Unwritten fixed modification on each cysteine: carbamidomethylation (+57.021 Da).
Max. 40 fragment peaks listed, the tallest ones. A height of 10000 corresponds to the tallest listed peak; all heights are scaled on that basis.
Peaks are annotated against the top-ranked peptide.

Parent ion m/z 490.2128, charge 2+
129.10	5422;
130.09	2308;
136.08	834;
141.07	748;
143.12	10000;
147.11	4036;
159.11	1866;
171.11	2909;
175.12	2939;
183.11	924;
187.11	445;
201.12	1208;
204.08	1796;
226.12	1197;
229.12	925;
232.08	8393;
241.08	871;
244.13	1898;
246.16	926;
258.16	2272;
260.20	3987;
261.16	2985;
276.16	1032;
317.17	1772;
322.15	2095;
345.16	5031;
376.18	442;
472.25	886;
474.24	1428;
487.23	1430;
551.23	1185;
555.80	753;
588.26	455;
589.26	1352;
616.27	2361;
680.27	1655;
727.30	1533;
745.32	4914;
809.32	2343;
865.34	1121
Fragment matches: {"143.12": "a2", "745.32": "y6-CH4SO", "175.12": "y1", "171.11": "b2", "616.27": "y5-CH4SO", "809.32": "y6", "258.16": "y2-CH4SO", "322.15": "y2", "680.27": "y5", "487.23": "y4-CH4SO", "551.23": "y4"}
Possible identities:
#1 GLEENDM[Oxidation]R (prob. 99%)
Modified residues: oxidation on M7; Elemental formula: C37H62N12O17S; Matched intensity: 38%; Bonds covered: 5 of 7; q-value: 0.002; Order not fixed by the main ion series: G1-L2, N5-D6

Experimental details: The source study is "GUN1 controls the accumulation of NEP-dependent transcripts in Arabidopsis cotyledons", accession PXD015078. Material from Arabidopsis thaliana was analysed. Recorded for this sample: strain: Col-0; genotype: wild type; material: seedlings (cotyledons); treatment: none (no lincomycin); time: 6 days after sowing; extract: soluble protein fraction. The digestion used trypsin. The mass spectrometer used for acquisition was Q Exactive.